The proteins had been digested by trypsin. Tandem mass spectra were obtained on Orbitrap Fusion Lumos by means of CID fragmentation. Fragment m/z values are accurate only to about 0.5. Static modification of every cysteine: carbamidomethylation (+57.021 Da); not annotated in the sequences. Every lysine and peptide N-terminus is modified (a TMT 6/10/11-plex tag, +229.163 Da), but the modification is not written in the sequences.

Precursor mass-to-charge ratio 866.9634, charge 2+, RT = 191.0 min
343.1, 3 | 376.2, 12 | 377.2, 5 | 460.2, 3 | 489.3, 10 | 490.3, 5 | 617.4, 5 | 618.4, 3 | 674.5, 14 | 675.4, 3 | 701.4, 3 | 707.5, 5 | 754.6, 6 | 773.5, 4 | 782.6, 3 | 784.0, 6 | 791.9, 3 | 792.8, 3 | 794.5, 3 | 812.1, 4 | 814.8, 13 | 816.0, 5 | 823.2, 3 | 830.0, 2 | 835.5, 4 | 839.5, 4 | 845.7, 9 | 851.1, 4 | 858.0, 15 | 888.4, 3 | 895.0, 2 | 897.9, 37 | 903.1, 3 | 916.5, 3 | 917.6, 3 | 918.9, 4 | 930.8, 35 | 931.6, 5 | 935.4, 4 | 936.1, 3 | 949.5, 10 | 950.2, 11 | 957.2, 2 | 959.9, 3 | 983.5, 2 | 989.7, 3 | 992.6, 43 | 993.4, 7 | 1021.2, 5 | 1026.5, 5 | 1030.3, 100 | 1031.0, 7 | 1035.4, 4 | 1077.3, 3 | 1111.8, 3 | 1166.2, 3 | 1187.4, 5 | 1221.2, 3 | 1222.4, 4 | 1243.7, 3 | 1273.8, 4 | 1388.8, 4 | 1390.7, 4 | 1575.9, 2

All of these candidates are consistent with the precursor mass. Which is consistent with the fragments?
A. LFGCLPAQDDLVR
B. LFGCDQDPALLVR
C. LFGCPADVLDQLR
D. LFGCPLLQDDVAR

It's D: LFGCPLLQDDVAR.

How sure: confident, 98%
Fragment annotation: {"460.2": "y4", "707.5": "b4", "858.0": "p-H2O++", "917.6": "b6", "1026.5": "y9", "1030.3": "b7", "1243.7": "y11", "1273.8": "b9", "1388.8": "b10", "1390.7": "y12"}